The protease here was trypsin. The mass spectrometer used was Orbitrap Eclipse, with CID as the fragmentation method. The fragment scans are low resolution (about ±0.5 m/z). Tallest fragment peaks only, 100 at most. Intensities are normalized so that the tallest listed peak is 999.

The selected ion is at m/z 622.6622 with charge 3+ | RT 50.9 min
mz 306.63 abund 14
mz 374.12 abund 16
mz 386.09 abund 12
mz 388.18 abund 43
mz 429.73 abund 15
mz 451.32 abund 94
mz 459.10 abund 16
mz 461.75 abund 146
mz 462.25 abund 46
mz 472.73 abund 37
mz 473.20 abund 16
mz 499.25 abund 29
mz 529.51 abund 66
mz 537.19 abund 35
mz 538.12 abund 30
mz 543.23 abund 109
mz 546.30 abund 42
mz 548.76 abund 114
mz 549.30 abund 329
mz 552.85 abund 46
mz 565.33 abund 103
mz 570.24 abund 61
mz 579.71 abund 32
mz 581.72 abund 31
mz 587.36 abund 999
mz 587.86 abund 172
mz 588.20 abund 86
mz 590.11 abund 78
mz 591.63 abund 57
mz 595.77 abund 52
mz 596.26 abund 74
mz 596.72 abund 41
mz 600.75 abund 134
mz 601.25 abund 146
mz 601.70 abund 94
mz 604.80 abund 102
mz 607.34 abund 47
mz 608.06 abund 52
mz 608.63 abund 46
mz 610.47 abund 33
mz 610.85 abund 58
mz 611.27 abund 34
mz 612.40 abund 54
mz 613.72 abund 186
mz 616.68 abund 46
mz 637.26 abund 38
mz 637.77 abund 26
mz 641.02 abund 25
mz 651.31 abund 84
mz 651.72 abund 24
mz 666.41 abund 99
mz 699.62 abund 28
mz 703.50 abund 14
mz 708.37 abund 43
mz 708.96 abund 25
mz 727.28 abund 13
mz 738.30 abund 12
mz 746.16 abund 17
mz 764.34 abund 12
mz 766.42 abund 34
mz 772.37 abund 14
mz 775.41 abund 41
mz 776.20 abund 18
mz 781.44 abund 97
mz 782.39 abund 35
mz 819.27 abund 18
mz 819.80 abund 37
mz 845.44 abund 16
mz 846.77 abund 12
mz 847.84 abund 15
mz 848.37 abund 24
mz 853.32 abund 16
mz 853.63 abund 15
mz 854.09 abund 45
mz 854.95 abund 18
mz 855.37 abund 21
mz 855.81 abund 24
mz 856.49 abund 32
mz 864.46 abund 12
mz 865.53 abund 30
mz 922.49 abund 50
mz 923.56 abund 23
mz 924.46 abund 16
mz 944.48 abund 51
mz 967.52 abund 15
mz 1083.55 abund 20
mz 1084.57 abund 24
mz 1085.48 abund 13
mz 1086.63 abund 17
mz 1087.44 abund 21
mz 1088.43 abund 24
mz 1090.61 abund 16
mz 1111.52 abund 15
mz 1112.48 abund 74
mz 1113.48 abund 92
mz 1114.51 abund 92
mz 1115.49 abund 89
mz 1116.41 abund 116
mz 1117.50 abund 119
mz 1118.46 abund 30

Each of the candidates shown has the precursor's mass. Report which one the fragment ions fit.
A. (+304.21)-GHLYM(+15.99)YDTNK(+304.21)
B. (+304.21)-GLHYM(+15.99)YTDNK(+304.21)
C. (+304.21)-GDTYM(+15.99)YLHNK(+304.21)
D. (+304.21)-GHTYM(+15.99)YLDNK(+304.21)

It is A, (+304.21)-GHLYM(+15.99)YDTNK(+304.21).

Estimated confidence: confident
Annotation: {"y_1": 451.32, "b_5^2": 461.75, "y_5^2": 472.73, "b_2": 499.25, "b_6^2": 543.23, "y_6^2": 546.30, "y_2": 565.33, "b_7^2": 601.25, "b_3": 612.40, "b_8^2": 651.31, "y_3": 666.41, "b_9^2": 708.37, "b_4": 775.41, "y_4": 781.44, "y_4 isotope": 782.39, "b_5": 922.49, "b_5 isotope": 923.56, "y_5": 944.48}